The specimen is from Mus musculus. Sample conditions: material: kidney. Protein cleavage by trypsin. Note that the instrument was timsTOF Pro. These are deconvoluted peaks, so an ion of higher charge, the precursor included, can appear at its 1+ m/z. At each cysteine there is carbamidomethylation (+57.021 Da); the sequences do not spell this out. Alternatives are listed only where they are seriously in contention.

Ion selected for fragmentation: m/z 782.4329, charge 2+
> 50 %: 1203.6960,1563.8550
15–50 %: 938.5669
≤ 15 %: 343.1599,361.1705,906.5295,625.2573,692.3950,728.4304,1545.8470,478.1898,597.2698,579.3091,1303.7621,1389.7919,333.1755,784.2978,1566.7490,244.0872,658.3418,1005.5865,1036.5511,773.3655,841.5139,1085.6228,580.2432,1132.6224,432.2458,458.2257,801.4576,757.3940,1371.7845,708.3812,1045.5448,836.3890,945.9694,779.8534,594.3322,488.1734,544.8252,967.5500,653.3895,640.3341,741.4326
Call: SSSVPTVK(hib)LFIDGK
Posterior probability: 0.90
PTMs: hydroxyisobutyrylation on K8 | Molecular formula: C71H118N16O23 | Precursor error: -2.8 ppm | Backbone bonds with an ion: 8 of 13 | Protein match: Methylmalonate-semialdehyde/malonate-semialdehyde dehydrogenase [acylating], mitochondrial (Aldh6a1, Q9EQ20) | Protein positions: 34-47 | Organism: Mus musculus | Peptide ends: one end was not made by the enzyme
Annotation:
a4+ 333.1755
b4-H2O+ 343.1599
b4+ 361.1705
y4+ 432.2458
b5+ 458.2257
y9-H2O++ 544.8252
y5+ 579.3091
b7-H2O+ 640.3341
b7+ 658.3418
y6+ 692.3950
y7+ 906.5295
b9-H2O+ 967.5500
y8+ 1005.5865
b10+ 1132.6224
y10+ 1203.6960
y12-H2O+ 1371.7845
y12+ 1389.7919
precursor+ 1563.8550